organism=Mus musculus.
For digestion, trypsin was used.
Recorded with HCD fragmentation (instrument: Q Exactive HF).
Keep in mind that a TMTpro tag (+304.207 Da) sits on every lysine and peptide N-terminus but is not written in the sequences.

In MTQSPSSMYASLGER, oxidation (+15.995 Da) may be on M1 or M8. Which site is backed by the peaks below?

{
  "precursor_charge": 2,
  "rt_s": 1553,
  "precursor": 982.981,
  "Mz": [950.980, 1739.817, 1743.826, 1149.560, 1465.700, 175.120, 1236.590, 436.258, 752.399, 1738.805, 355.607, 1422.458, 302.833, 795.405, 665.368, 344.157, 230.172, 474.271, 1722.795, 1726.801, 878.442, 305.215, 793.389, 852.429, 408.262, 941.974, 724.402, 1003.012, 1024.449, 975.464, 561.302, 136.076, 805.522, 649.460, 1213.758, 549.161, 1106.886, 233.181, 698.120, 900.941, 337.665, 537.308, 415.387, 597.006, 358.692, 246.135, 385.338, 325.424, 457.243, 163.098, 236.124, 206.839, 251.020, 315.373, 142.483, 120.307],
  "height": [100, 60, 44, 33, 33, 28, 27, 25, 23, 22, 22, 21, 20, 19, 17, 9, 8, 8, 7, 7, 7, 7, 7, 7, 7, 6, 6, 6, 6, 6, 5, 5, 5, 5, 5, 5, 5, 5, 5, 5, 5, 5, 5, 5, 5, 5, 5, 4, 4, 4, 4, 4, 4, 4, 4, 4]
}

When tested against b1 at 436.258, b3 at 665.368 and b4 at 752.399, the placement at M8 holds and the placement at M1 does not. The modification lies on M8, hence MTQSPSSM(+15.99)YASLGER.

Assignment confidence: 99%
Matched peaks:
- precursor-CH4SO²⁺, 950.98
- y11-CH4SO, 1149.56
- y14-CH4SO, 1465.70
- y1, 175.12
- y12-CH4SO, 1236.59
- b1, 436.26
- b4, 752.40
- y7, 795.41
- b3, 665.37
- y3-NH3, 344.16
- y4, 474.27
- y8-CH4SO, 878.44
- cleaved tag, 305.22
- a1, 408.26
- a4, 724.40
- y5, 561.30
- immonium Y, 136.08
- b2, 537.31
- y4-NH3, 457.24